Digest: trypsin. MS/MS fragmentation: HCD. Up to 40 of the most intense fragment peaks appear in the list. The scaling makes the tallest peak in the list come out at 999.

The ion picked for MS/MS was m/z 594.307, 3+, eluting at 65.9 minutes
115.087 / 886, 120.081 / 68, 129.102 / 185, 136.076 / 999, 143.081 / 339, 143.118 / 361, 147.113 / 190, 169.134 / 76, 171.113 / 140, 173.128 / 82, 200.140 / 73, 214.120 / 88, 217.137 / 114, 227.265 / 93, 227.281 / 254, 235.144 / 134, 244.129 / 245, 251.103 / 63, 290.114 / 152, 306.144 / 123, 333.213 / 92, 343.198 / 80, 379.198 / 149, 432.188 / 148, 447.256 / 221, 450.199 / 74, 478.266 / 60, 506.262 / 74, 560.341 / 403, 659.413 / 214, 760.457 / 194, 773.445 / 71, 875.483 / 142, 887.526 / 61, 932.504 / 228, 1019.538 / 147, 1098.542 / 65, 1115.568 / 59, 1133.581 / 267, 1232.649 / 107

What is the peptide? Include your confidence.
(carb)-VYSGVVNSGDTVLNSVK (prob. 85%)

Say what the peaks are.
{"a1": 115.087, "y1-H2O": 129.102, "Y immonium": 136.076, "b1": 143.081, "y1": 147.113, "int(VN)": 214.120, "int(SGV)": 244.129, "int(YS)": 251.103, "b2": 306.144, "y3": 333.213, "int(SGVV)": 343.198, "b4-H2O": 432.188, "y4": 447.256, "b4": 450.199, "y5": 560.341, "y6": 659.413, "y7": 760.457, "y8": 875.483, "y9": 932.504, "y10": 1019.538, "y11-H2O": 1115.568, "y11": 1133.581, "y12": 1232.649}

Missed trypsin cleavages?
No missed cleavages.

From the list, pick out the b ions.
b1, b2 and b4.